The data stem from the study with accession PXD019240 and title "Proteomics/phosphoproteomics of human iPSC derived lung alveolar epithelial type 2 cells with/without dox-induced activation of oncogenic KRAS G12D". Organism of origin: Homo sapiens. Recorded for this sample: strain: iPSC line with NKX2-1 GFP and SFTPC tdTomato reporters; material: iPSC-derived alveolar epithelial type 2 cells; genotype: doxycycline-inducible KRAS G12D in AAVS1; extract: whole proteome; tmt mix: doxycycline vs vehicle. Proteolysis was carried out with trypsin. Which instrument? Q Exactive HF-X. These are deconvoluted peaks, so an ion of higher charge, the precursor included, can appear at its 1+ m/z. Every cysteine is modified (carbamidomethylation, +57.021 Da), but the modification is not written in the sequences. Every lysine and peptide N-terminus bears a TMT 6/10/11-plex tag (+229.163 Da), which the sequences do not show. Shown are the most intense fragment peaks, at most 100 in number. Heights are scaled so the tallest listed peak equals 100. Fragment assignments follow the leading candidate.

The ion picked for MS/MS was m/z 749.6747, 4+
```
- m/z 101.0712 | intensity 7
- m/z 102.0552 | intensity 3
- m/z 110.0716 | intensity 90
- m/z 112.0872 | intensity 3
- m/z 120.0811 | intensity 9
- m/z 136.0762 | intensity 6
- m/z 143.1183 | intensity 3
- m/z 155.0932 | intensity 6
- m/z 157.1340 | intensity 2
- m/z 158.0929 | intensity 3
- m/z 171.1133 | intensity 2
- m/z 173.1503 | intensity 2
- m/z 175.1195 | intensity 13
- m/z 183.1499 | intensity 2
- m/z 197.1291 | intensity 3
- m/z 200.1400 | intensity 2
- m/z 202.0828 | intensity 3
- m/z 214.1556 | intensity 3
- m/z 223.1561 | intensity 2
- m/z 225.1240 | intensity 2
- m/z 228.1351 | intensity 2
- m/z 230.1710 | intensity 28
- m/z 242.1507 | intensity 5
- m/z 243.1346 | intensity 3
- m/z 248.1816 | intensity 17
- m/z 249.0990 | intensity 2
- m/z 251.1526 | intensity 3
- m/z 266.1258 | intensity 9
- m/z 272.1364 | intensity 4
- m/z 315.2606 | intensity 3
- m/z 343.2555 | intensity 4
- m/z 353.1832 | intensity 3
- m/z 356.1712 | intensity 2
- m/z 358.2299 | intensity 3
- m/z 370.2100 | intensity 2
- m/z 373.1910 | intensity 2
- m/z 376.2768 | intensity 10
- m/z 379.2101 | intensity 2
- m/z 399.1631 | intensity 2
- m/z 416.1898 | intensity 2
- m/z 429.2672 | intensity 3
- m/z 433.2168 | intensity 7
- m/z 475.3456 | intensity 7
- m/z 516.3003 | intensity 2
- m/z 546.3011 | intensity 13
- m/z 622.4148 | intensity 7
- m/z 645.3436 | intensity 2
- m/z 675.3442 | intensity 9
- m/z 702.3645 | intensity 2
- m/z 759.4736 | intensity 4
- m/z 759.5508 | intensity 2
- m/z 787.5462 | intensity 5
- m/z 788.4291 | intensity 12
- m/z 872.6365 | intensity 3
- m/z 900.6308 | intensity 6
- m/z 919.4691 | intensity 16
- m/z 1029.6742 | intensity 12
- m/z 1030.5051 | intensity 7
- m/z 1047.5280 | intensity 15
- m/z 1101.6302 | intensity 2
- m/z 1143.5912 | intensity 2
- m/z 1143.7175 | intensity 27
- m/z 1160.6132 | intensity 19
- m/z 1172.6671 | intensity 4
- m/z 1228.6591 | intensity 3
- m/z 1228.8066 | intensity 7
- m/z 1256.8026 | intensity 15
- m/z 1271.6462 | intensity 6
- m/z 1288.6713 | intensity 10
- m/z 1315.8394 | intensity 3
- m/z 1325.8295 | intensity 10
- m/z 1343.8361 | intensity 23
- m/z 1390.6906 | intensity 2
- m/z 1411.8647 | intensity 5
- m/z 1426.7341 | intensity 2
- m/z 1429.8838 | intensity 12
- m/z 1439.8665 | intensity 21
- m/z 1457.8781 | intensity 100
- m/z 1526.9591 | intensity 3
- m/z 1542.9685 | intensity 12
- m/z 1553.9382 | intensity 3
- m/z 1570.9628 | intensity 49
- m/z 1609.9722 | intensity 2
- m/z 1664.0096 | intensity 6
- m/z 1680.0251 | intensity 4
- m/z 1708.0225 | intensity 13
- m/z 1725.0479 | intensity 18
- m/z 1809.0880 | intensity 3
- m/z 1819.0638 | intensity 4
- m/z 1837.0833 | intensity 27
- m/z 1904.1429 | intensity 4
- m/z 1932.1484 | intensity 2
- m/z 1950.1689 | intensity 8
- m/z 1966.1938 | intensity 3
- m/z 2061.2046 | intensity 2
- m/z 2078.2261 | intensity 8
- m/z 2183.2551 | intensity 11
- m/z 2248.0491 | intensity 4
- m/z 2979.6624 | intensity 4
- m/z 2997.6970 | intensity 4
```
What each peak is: 101.0712 imm Q; 102.0552 imm E; 110.0716 imm H; 112.0872 imm R-NH3; 143.1183 internal-LG-CO; 158.0929 y(1)-NH3+; 171.1133 internal-LG; 175.1195 y(1)+; 200.1400 internal-NL-CO; 202.0828 internal-SN; 214.1556 internal-QL-CO; 223.1561 internal-LH-CO; 225.1240 internal-IE-H2O; 228.1351 internal-NL; 230.1710 cleaved tag; 242.1507 internal-QL; 243.1346 internal-IE; 251.1526 internal-LH; 266.1258 internal-HQ; 272.1364 y(2)-NH3+; 315.2606 a(1)+; 343.2555 b(1)+; 370.2100 internal-QLQ; 373.1910 internal-LQM; 379.2101 internal-LHQ; 416.1898 y(4)-NH3+; 433.2168 y(4)+; 546.3011 y(5)+; 675.3442 y(6)+; 759.5508 a(3)+; 787.5462 b(3)+; 788.4291 y(7)+; 872.6365 a(4)+; 900.6308 b(4)+; 919.4691 y(8)+; 1029.6742 b(5)+; 1030.5051 y(9)-NH3+; 1047.5280 y(9)+; 1143.5912 y(10)-NH3+; 1143.7175 b(6)+; 1160.6132 y(10)+; 1228.8066 a(7)+; 1256.8026 b(7)+; 1271.6462 y(11)-NH3+; 1288.6713 y(11)+; 1315.8394 a(8)+; 1325.8295 b(8)-H2O+; 1343.8361 b(8)+; 1429.8838 a(9)+; 1439.8665 b(9)-H2O+; 1457.8781 b(9)+; 1542.9685 a(10)+; 1553.9382 b(10)-NH3+; 1570.9628 b(10)+; 1680.0251 a(11)+; 1708.0225 b(11)+; 1819.0638 b(12)-NH3+; 1932.1484 b(13)-NH3+
Best candidate: ISKIENLSNLHQLQMLELGSNR
Reliability: high
Matched intensity: 75%
Backbone bonds with an ion: 18 of 21
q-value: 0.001
Protein match: Protein phosphatase 1 regulatory subunit 7 (PPP1R7, Q15435)
Protein positions: 176-197
Protein's organism: Homo sapiens
Precursor neutral mass: 2994.670 Da